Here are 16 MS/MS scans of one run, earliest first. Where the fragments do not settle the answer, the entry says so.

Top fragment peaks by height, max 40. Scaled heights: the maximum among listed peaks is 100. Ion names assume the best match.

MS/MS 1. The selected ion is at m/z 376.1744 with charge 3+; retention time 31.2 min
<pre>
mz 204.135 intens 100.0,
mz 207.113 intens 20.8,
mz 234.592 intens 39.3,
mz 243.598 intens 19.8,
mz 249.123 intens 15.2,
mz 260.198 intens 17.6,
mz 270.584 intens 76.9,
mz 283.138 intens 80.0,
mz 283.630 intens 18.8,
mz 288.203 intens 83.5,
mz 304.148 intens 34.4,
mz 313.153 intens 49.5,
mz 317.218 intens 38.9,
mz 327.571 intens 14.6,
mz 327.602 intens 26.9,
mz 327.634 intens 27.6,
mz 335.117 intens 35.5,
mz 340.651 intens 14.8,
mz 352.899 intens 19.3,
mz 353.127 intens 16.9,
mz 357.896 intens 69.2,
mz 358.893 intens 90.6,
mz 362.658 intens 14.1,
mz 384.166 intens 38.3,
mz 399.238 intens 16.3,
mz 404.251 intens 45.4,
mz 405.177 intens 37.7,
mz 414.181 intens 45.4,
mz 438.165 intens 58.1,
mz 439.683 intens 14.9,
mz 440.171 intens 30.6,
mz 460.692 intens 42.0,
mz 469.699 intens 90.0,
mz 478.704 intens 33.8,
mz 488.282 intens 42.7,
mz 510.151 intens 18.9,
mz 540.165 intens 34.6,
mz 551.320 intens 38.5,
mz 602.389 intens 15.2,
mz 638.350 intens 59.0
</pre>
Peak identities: 288.203 y2 +LR; 488.282 y4 +AE; 414.181 y7++ +SD(+37.95)V; 478.704 y8++ +E; 540.165 b5; 399.238 y3-H2O; 405.177 y7-H2O++; 469.699 y8-H2O++
Proposed sequence: GLESDVAELR with a calcium ion in place of two protons (+37.947 Da); the site is not settled
Match confidence: probable
Protein's organism: Homo sapiens

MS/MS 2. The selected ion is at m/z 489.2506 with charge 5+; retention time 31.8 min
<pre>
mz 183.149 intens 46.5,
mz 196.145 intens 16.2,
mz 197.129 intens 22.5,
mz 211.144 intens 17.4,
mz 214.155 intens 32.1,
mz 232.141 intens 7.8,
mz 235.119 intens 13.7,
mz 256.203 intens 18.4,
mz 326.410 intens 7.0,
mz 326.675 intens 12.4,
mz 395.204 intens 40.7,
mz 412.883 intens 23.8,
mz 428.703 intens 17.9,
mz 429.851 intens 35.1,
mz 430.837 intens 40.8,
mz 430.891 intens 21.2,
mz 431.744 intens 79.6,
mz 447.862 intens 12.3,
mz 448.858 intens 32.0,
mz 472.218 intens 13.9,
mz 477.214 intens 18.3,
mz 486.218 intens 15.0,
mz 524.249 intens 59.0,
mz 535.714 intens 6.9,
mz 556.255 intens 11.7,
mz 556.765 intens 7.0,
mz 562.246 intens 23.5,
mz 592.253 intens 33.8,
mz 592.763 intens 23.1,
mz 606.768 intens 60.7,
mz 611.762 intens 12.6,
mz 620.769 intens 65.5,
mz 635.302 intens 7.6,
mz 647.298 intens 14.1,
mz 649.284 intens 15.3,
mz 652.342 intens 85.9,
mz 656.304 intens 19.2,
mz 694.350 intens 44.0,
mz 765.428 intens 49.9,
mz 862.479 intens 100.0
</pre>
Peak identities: 232.141 y2 +GR; 395.204 y3 +Y; 524.249 y4 +E; 652.342 y5 +K; 326.675 y5++; 765.428 y6 +L; 862.479 y7 +P; 431.744 y7++; 620.769 b13++; 611.762 b13-H2O++; 183.149 int IP-CO; 197.129 int PV; 211.144 int IP; 235.119 int PH
Proposed sequence: GIPHSASPVSPDGVQIPLKEYGR plus a potassium ion in place of a proton (+37.956 Da), site not determined
Match confidence: possible

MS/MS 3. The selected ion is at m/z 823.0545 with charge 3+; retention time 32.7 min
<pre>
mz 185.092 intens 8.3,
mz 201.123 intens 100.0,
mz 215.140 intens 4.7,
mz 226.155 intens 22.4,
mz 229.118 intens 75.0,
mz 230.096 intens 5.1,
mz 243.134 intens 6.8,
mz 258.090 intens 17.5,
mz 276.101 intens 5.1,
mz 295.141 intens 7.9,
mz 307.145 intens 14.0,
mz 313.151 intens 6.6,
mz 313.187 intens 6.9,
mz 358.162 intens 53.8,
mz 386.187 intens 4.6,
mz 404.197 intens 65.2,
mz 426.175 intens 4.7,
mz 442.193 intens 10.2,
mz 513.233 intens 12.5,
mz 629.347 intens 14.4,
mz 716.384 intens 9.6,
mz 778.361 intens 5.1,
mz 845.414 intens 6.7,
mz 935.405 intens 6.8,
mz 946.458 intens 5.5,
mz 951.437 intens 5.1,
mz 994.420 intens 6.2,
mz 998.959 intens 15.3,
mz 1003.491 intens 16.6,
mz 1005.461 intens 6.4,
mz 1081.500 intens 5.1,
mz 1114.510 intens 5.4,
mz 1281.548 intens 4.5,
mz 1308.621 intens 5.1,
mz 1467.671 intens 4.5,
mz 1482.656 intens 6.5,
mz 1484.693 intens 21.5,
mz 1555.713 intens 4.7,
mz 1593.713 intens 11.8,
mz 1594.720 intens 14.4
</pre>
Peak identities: -
Proposed sequence: unidentified

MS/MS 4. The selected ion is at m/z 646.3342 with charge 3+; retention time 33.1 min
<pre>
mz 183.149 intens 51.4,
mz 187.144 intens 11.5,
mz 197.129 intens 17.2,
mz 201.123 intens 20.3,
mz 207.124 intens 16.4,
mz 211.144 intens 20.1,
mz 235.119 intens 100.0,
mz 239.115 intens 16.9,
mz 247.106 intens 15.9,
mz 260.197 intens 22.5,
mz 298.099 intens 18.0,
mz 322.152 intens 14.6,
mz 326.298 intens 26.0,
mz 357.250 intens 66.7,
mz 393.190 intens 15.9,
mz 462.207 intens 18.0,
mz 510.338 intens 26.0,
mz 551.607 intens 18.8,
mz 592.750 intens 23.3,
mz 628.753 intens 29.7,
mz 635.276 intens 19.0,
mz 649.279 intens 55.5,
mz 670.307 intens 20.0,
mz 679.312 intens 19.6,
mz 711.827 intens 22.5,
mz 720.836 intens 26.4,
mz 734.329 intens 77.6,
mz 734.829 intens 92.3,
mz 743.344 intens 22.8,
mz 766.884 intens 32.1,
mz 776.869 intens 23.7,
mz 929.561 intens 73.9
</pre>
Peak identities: -
Proposed sequence: unknown

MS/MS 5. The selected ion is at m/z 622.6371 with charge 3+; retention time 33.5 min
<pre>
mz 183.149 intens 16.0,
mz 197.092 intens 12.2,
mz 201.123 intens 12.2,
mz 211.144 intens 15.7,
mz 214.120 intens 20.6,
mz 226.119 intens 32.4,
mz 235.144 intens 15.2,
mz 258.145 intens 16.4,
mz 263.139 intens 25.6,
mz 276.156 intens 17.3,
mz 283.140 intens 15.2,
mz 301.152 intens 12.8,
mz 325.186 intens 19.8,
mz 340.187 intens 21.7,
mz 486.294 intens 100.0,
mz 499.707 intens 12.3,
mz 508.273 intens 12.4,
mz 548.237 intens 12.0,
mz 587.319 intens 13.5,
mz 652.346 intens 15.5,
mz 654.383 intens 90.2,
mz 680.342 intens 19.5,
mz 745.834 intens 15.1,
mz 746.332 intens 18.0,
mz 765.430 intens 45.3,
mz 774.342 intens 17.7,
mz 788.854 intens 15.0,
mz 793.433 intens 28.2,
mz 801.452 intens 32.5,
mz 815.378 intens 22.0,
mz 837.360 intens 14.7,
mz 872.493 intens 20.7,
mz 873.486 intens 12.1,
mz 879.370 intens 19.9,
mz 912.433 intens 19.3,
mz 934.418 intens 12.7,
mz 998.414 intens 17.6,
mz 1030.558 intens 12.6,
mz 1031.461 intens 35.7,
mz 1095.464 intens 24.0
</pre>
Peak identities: 998.414 y8; 499.707 y8++; 1095.464 y9 +P; 548.237 y9++; 837.360 y7-CH4SO; 934.418 y8-CH4SO; 1031.461 y9-CH4SO
Proposed sequence: APQVYVLPPPEEEM(+15.99)TK and a sodium ion in place of a proton (+21.982 Da), position not fixed by the fragments
Match confidence: unlikely

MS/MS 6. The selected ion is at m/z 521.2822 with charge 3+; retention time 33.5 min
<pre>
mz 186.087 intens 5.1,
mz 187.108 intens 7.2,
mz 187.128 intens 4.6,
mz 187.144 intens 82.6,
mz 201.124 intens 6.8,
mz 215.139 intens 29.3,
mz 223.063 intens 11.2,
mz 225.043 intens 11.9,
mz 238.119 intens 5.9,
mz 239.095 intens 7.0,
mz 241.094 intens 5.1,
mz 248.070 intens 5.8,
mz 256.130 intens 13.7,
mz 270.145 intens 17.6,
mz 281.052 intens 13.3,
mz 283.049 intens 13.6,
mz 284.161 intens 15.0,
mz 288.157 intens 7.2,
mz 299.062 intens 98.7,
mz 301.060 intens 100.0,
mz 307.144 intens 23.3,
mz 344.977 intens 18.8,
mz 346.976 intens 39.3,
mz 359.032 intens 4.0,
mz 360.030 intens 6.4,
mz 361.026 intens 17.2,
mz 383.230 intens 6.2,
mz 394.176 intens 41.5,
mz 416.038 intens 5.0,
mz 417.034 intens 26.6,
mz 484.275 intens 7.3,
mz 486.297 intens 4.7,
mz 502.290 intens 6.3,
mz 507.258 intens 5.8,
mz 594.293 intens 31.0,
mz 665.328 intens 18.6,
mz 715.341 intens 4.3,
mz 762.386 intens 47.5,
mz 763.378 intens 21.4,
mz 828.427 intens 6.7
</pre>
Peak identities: 307.144 y2 +C(+57.02)K; 394.176 y3 +S; 507.258 y4 +I; 594.293 y5 +S; 665.328 y6 +A; 762.386 y7 +P; 215.139 b2 +TL; 502.290 b5 +SVT; 284.161 b3-H2O; 383.230 b4-H2O; 484.275 b5-H2O; 187.144 a2; 238.119 int PAS-H2O; 256.130 int PAS; 270.145 int SVT-H2O; 288.157 int SVT
Proposed sequence: TLSVTIGQPASISC(+57.02)K
Match confidence: confident
Calculated mass: 1560.8181 Da
Cleavages seen: 8 of 14
Specificity: one end was not made by the enzyme

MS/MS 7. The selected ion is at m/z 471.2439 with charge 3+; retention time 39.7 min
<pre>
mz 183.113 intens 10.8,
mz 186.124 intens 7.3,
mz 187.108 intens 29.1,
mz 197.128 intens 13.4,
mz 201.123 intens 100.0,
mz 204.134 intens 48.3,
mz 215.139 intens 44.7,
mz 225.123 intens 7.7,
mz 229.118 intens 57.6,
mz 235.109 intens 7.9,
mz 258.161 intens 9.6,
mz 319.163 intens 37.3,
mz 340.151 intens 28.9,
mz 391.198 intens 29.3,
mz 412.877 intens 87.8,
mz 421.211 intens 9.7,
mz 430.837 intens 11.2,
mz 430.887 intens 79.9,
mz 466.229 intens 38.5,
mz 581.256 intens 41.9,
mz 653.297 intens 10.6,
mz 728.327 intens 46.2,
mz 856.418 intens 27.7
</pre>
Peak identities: 204.134 y1 +K(+57.02); 319.163 y2 +D; 466.229 y3 +F; 581.256 y4 +D; 728.327 y5 +F; 856.418 y6 +K; 229.118 b2 +VE; 186.124 y1-H2O; 187.108 y1-NH3; 201.123 a2; 391.198 int KFD
Proposed sequence: VELDVKFDFDK(+57.02)
Match confidence: likely

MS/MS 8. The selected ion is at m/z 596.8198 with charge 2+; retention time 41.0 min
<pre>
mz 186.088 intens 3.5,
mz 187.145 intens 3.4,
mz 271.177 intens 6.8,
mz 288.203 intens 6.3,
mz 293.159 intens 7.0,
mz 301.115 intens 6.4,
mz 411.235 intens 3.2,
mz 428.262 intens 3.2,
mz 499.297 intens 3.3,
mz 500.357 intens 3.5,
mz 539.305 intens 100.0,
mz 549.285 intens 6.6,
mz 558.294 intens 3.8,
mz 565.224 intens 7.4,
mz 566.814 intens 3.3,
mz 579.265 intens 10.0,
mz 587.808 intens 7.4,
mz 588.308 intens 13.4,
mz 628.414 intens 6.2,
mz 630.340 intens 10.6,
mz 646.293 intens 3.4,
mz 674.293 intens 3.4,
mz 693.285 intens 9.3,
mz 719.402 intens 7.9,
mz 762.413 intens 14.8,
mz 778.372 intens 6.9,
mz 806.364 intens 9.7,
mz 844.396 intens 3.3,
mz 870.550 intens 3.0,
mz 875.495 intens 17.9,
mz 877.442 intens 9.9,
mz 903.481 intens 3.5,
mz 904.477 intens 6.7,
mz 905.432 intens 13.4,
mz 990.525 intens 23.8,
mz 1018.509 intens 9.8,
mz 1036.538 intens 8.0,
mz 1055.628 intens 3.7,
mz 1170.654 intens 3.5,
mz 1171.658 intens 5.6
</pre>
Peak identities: 288.203 y2 +LR; 500.357 y4 +LV; 628.414 y5 +Q; 870.550 y7 +IE; 1055.628 y9 +GQ; 565.224 b5; 693.285 b6 +Q; 806.364 b7 +L; 905.432 b8 +V; 1018.509 b9 +L; 271.177 y2-NH3; 778.372 a7; 877.442 a8; 990.525 a9; 587.808 parent-H2O++; 588.308 parent-NH3++
Proposed sequence: DGQIEQLVLR plus a sodium ion in place of a proton (+21.982 Da), site not determined
Match confidence: probable
Protein's organism: Homo sapiens

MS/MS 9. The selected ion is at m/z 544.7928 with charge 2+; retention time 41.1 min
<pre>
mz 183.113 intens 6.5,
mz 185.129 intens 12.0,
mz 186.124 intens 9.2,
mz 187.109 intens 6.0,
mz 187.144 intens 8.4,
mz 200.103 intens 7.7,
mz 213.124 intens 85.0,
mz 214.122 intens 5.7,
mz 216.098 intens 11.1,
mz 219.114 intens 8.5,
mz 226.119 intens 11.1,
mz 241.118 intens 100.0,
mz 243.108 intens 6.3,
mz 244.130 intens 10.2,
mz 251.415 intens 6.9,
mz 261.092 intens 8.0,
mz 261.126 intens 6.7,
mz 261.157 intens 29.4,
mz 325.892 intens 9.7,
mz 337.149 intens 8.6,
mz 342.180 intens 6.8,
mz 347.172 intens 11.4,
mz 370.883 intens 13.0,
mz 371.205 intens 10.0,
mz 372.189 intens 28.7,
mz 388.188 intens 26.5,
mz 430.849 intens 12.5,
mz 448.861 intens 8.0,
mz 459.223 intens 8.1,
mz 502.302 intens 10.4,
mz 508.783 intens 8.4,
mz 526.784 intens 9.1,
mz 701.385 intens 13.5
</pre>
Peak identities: 261.157 y2 +NK; 502.302 y4 +LQ; 701.385 y6 +AQ; 241.118 b2 +(+26.02)-VD; 388.188 b3 +F; 459.223 b4 +A; 244.130 y2-NH3; 371.205 y3-H2O; 372.189 y3-NH3; 213.124 a2; 200.103 int AQ; 219.114 int FA; 243.108 int QN; 347.172 int FAQ
Proposed sequence: (+26.02)-VDFAQLQNK
Match confidence: probable
Calculated mass: 1087.5662 Da
Cleavages seen: 5 of 8

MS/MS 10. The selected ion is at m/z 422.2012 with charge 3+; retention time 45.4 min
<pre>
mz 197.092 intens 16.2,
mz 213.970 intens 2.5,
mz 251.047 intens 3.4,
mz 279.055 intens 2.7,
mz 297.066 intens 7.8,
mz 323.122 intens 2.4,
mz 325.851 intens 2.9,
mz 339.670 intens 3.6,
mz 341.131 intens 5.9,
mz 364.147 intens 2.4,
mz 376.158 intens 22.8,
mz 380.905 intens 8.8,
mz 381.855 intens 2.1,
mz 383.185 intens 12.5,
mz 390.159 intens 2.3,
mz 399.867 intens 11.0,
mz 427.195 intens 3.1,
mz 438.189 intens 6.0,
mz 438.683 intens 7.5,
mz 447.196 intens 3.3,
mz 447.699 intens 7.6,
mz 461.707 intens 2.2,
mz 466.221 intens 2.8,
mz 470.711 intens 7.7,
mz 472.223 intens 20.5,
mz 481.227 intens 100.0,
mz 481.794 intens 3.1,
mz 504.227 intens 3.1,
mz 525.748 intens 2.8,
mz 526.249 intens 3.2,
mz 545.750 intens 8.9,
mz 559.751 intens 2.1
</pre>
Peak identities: -
Proposed sequence: no reliable match

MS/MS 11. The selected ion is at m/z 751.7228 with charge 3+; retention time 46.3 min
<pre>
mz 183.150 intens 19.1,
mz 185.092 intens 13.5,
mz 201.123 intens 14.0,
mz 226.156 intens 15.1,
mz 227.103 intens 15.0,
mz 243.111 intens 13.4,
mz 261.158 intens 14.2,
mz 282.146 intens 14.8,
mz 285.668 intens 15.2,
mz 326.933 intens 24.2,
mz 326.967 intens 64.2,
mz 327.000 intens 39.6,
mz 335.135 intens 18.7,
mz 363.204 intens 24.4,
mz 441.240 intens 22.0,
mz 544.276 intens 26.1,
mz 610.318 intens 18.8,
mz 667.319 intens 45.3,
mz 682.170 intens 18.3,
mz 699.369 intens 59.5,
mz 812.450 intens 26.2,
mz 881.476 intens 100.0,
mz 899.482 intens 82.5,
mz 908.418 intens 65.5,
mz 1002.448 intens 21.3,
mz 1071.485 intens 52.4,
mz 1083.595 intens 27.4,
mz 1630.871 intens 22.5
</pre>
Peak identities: 261.158 y2 +NK; 908.418 y8; 1071.485 y9 +Y; 699.369 b7; 812.450 b8 +I; 899.482 b9 +S; 1083.595 b11 +LA; 610.318 b6-H2O; 881.476 b9-H2O; 441.240 b9-H2O++; 201.123 int LS; 335.135 int YGN
Proposed sequence: (+26.02)-KGDTLSAISLAVYGNANQYNK
Match confidence: possible

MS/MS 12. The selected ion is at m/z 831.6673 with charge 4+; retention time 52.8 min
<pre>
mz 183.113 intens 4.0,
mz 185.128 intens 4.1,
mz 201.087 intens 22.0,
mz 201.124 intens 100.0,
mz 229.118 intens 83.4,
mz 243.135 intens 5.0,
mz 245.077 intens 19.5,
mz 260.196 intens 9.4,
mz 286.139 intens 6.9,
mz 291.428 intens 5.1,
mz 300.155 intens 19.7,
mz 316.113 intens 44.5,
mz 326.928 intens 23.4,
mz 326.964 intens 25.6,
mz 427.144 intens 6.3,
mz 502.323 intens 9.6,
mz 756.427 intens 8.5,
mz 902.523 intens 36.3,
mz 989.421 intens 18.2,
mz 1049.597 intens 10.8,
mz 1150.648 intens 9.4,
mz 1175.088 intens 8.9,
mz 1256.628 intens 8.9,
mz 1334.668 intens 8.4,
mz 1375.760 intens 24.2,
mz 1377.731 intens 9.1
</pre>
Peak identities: 260.196 y2 +IK; 502.323 y4 +LE; 902.523 y9; 1049.597 y10 +F; 1150.648 y11 +T; 201.087 b2 +AE; 316.113 b3 +D; 300.155 int DLA
Proposed sequence: AEDLAVYYC(+57.02)QQYYSYPRTFGGGTKLEIK via the M+3 peak
Match confidence: probable
Calculated mass: 3319.5860 Da
Cleavages seen: 7 of 27

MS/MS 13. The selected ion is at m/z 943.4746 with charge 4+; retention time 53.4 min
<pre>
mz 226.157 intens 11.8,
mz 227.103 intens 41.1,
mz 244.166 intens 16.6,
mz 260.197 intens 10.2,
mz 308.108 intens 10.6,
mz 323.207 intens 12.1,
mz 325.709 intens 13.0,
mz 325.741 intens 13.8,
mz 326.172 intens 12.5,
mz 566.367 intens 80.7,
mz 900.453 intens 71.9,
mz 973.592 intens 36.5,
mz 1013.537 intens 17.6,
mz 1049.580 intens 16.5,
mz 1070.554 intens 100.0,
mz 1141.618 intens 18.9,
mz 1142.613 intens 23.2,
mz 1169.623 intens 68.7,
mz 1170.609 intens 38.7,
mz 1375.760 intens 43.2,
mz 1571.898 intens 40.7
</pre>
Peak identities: 260.197 y2 +IK; 1049.580 y10; 900.453 b8; 1013.537 b9 +L; 1070.554 b10 +G; 1169.623 b11 +V; 308.108 int C(+57.02)F
Proposed sequence: ISRVEAEDLGVYYC(+57.02)FQGSHFPYTFGGGTKLEIK via the M+2 peak
Match confidence: possible

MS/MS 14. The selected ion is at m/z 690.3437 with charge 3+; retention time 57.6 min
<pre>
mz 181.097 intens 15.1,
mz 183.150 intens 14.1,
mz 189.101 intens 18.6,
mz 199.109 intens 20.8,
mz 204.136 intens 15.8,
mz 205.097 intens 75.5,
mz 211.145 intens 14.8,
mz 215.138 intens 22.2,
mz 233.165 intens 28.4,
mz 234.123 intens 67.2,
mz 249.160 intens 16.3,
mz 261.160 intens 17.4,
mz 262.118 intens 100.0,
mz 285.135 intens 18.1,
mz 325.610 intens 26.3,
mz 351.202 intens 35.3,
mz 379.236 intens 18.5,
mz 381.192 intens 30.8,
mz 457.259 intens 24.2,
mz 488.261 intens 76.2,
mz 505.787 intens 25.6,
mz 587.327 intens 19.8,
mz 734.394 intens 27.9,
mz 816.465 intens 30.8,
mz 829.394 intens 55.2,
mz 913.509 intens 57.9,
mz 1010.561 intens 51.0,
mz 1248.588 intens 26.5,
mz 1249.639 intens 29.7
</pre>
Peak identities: -
Proposed sequence: unknown

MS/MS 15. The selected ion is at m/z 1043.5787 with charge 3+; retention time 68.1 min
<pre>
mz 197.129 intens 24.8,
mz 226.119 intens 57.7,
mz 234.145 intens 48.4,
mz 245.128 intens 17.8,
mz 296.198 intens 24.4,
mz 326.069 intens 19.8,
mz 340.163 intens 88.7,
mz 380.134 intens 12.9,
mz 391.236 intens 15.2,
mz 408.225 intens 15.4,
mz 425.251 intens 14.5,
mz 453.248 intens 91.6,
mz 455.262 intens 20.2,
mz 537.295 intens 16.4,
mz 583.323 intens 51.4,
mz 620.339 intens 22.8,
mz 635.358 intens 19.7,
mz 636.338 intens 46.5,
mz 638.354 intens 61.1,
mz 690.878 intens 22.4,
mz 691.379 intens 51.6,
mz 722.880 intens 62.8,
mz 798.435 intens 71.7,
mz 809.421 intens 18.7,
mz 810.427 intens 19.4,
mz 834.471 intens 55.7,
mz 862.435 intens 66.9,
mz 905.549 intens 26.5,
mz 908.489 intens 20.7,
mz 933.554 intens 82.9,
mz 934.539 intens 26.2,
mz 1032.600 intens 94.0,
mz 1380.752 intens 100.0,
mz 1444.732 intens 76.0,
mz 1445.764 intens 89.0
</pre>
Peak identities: 537.295 y10++; 862.435 b9; 934.539 b18++; 583.323 b6-H2O
Proposed sequence: LGIYPGFGGTVRLPRLIGADN(+0.98)AIEWIAAGK via the M+2 peak
Match confidence: unlikely
Not ruled out: LGIYPGFGGTVRLPRLIGADNAIEWIAAGK via the M+3 peak [unlikely]

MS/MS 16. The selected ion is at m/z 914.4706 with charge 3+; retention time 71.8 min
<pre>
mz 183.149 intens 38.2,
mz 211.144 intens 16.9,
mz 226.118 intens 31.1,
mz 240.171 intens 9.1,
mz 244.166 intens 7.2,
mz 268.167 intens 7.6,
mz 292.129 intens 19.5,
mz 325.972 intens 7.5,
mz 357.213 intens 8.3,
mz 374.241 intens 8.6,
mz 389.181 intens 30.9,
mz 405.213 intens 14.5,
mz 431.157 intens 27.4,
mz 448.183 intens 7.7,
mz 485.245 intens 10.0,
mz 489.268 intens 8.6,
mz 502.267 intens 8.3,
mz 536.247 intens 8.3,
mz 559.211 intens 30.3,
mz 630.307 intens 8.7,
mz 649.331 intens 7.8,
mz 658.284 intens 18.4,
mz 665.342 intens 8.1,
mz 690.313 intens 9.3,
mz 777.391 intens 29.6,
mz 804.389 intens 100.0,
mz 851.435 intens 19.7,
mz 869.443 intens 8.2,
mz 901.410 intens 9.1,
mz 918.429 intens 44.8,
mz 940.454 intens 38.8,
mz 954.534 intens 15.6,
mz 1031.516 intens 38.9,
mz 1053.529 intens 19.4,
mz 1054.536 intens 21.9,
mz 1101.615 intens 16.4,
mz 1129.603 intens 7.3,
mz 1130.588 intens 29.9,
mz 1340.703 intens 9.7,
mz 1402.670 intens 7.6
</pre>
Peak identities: 374.241 y3 +QVK; 489.268 y4 +D; 804.389 y6 +PW(+31.99); 918.429 y7 +N; 1031.516 y8 +L; 1130.588 y9 +V; 1340.703 y11 +PI; 536.247 b4; 649.331 b5 +L; 777.391 b6 +Q; 940.454 b7 +Y; 1053.529 b8 +L; 357.213 y3-NH3; 690.313 y5-NH3; 901.410 y7-NH3; 183.149 int PI-CO; 211.144 int PI; 226.118 int PQ; 268.167 int GPI; 292.129 int QY; 389.181 int PQY; 405.213 int QYL; 431.157 int PW(+31.99)D; 502.267 int PQYL; 559.211 int PW(+31.99)DQ; 658.284 int PW(+31.99)DQV; 1054.536 b8 M+1
Proposed sequence: FPQYLQYLYQGPIVLNPW(+31.99)DQVK
Match confidence: probable
Calculated mass: 2740.3901 Da
Cleavages seen: 12 of 21
Protein's organism: Bos taurus

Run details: Proteolytic enzyme: trypsin. Data were collected with HCD fragmentation on Q Exactive.